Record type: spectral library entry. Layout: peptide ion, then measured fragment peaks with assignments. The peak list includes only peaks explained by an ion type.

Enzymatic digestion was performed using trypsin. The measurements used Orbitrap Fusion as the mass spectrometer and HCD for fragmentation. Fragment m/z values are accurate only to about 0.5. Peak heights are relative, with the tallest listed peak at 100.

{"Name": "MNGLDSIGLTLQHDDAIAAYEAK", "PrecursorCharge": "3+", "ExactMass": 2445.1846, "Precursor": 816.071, "mz": [130.1, 136.1, 200.2, 201.1, 228.2, 246.2, 303.1, 329.2, 510.3, 652.4, 773.5, 788.5, 858.7, 915.1, 958.7, 1016.3, 1066.6, 1101.3], "abundance": [22, 34, 21, 21, 23, 23, 28, 21, 19, 20, 19, 17, 100, 23, 41, 73, 17, 44], "annotation": ["y1-NH3", "immonium Y", "y2-H2O", "y2-NH3", "b2-H2O", "b2", "b3", "y3-H2O", "y4", "y6", "y14^2", "b8", "y16^2", "y17^2", "y18^2", "y19^2", "y10", "y21^2"]}
Est. probability: 0.99

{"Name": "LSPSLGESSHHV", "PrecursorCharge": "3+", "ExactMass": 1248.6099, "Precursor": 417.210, "mz": [110.2, 173.1, 201.2, 255.1, 280.2, 283.7, 350.8, 376.9, 392.3, 498.4, 525.4, 566.3, 752.4, 753.4, 865.4, 952.5, 953.6], "abundance": [37, 100, 34, 45, 12, 14, 32, 12, 14, 16, 16, 23, 52, 25, 15, 29, 15], "annotation": ["immonium H", "a2", "b2", "y2", "b3-H2O", "y5^2", "y10^3", "y7^2", "y3", "b5", "y10^2", "y5", "y7", "y7 13C", "y8", "y9", "y9 13C"]}
Est. probability: 0.99

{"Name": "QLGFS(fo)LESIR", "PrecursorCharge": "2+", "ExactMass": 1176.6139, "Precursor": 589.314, "mz": [120.2, 175.1, 214.2, 224.2, 375.3, 504.3, 580.6, 617.4, 714.4, 732.4, 733.4, 879.5, 890.5, 936.5, 937.5], "abundance": [53, 15, 34, 11, 19, 23, 100, 19, 9, 64, 26, 12, 13, 82, 42], "annotation": ["immonium F", "y1", "a2", "b2-H2O", "y3", "y4", "p-H2O^2", "y5", "y6-H2O", "y6", "y6 13C", "y7", "b8", "y8", "y8 13C"]}
Est. probability: 0.90

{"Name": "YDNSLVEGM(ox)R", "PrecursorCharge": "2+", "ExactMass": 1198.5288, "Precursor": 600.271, "mz": [175.1, 251.2, 279.1, 379.2, 393.1, 462.2, 480.3, 508.2, 509.3, 607.3, 608.3, 720.4, 721.4, 807.4, 808.4, 921.5, 922.5, 1036.6, 1037.6], "abundance": [14, 36, 44, 35, 13, 21, 18, 67, 14, 100, 27, 43, 19, 30, 17, 33, 19, 25, 16], "annotation": ["y1", "a2", "b2", "y3", "b3", "b4-H2O", "b4", "y4", "y4 13C", "y5", "y5 13C", "y6", "y6 13C", "y7", "y7 13C", "y8", "y8 13C", "y9", "y9 13C"]}
Est. probability: 0.99